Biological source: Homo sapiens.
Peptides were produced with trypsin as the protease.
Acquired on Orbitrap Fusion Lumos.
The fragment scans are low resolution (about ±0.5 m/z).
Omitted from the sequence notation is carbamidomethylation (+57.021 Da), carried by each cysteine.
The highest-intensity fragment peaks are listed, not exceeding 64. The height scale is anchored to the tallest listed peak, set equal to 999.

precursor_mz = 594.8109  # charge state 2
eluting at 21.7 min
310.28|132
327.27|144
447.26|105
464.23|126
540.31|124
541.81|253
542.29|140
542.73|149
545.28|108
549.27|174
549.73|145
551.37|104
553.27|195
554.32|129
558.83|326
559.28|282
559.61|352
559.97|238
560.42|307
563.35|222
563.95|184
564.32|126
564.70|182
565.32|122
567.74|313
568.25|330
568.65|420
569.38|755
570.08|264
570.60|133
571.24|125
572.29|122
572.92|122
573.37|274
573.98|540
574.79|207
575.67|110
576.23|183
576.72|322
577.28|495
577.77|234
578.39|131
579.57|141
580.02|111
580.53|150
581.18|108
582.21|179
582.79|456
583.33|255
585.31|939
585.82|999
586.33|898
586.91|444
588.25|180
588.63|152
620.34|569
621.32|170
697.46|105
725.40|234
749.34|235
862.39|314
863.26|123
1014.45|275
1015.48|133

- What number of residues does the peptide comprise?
  10 residues.

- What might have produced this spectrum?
  LGRLEGVCER
Confidence: 99%

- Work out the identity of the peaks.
  464.23: y3; 563.35: y4; 620.34: y5; 749.34: y6; 862.39: y7; 327.27: b3; 569.38: b5; 725.40: b7; 1014.45: b9; 545.28: y4-H2O; 310.28: b3-NH3; 551.37: b5-H2O; 585.82: prec-H2O^2+; 621.32: y5 isotope; 863.26: y7 isotope; 1015.48: b9 isotope

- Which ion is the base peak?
  The ion at m/z 585.82 is prec-H2O^2+, corresponding to the whole peptide after loss of water.

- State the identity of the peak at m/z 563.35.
  It is y4 at m/z 563.35: the last 4 residues (VCER), charge 1+.

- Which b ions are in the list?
  b3, b5, b7 and b9.